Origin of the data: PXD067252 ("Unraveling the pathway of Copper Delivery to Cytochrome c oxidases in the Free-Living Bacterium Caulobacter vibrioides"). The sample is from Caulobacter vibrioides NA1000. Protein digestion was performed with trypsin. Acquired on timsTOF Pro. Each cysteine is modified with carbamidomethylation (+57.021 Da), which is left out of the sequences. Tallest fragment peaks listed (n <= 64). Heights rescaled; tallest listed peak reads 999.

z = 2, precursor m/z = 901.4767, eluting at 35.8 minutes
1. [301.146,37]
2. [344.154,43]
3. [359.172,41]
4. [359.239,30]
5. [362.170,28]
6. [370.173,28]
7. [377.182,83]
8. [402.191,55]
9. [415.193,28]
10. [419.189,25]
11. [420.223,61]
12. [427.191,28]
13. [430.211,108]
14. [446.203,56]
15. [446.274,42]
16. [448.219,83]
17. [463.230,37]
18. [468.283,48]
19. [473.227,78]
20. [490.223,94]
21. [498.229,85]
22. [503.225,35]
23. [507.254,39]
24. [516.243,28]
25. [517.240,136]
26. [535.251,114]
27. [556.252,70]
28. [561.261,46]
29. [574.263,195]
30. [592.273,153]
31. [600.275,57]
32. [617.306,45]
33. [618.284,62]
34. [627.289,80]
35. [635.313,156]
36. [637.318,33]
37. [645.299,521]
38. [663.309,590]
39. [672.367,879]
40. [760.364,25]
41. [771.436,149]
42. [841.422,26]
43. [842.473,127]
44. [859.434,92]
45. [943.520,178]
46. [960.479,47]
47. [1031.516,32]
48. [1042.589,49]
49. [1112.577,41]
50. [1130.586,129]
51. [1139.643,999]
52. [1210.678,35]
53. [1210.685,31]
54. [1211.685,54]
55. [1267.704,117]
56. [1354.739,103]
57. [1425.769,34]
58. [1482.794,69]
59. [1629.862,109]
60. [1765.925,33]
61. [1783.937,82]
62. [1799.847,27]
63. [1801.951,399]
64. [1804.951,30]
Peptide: ATFGASGAPVTAVPESAIR
Match confidence: secure, 99%
Mods: none
Molecular formula: C79H128N22O26
Theoretical neutral mass: 1800.9370 Da
Precursor mass error: +1.0 ppm
Intensity explained: 82%
Protein's organism: Caulobacter vibrioides
Observed mass: 1800.939 Da
Stretches of unproven order: A1-T2, P14-E15, A17-R19
Matched peaks: 359.239: y3; 446.274: y4; 672.367: y6; 771.436: y7; 842.473: y8; 943.520: y9; 1042.589: y10; 1139.643: y11; 1210.678: y12; 1267.704: y13; 1354.739: y14; 1425.769: y15; 1482.794: y16; 1629.862: y17; 377.182: b4; 448.219: b5; 535.251: b6; 592.273: b7; 663.309: b8; 760.364: b9; 859.434: b10; 960.479: b11; 1031.516: b12; 1130.586: b13; 359.172: b4-18; 430.211: b5-18; 517.240: b6-18; 574.263: b7-18; 645.299: b8-18; 841.422: b10-18; 1112.577: b13-18; 420.223: a5; 507.254: a6; 635.313: a8; 1801.951: parent; 468.283: internal PVTAV